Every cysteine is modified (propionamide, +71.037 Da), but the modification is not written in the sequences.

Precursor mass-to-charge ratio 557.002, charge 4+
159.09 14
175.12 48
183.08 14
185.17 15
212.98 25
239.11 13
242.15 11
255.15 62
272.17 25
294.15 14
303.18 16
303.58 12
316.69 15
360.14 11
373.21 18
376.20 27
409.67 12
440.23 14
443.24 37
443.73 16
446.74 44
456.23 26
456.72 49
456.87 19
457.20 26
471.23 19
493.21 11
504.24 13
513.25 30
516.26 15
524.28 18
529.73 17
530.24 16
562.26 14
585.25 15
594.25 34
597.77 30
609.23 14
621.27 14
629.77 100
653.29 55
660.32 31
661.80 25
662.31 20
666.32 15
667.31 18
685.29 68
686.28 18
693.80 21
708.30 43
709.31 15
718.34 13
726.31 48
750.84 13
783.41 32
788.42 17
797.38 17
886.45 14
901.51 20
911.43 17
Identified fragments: 175.12 = y1, 376.20 = y3, 513.25 = y4, 660.32 = y5, 797.38 = y6, 911.43 = y7, 529.73 = y8^2+, 594.25 = y9^2+, 629.77 = y10^2+, 693.80 = y11^2+, 709.31 = y18^3+, 726.31 = b7, 562.26 = y9-64^2+, 585.25 = y9-18^2+, 597.77 = y10-64^2+, 621.27 = y10-17^2+, 685.29 = y11-17^2+, 708.30 = b7-18
Ranking:
1. VGTM(+15.99)SYALQAEM(+15.99)NHFHSNR: 99%
Mods: oxidation on M4 and oxidation on M12; Monoisotopic mass: 2223.9790 Da; Intensity explained: 40%; Backbone bonds with an ion: 12 of 18; Protein: Sorting nexin (SNX9, F1N6W6); Residues: 570-588; Neutral mass: 2223.979 Da

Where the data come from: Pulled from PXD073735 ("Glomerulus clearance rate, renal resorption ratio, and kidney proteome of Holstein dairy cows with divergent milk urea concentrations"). The sample analysed here came from Bos taurus. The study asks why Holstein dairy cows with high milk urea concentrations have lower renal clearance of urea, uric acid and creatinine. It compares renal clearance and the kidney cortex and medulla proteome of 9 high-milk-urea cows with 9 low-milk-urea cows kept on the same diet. The sample: strain: German Holstein; material: kidney cortex and medulla; medium: total mixed ration, 15% crude protein. Cleaved with trypsin. The experiment used Q Exactive HF as its mass spectrometer.